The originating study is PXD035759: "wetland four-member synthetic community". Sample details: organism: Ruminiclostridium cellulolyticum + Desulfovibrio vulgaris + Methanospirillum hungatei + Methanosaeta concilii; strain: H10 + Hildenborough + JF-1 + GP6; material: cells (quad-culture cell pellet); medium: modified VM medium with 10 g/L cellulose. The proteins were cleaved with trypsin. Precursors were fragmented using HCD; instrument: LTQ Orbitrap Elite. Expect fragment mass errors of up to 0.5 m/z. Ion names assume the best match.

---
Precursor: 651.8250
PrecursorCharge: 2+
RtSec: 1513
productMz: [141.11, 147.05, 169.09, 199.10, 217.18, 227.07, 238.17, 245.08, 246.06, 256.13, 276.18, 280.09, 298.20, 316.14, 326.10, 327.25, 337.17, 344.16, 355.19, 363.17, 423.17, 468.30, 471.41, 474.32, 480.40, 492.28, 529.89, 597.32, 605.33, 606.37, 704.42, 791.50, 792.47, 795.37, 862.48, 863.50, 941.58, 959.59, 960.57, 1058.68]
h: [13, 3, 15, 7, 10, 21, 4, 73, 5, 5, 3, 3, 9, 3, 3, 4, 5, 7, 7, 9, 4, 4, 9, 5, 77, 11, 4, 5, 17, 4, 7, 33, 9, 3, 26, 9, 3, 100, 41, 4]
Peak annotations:
147.05  y1
276.18  y2
363.17  y3
492.28  y4
605.33  y5
704.42  y6
791.50  y7
862.48  y8
959.59  y9
480.40  y9^2
1058.68  y10
529.89  y10^2
245.08  b2
344.16  b3
474.32  y4-H2O
941.58  y9-H2O
471.41  y9-H2O^2
227.07  b2-H2O
326.10  b3-H2O
423.17  b4-H2O
217.18  a2
316.14  a3
606.37  y5+i
792.47  y7+i
863.50  y8+i
960.57  y9+i
First choice: EDVPASVIESEK
Assignment confidence: 0.99
Also possible: -
PTMs: none; Error: +0.3 ppm; Intensity explained: 85%; Cleavages seen: 10 of 11; From protein: Elongation factor Ts (tsf, B8I6D3); Position in protein: 111-122; Taxon: Ruminiclostridium cellulolyticum; Precursor neutral mass: 1301.635 Da; Stretches of unproven order: E1-D2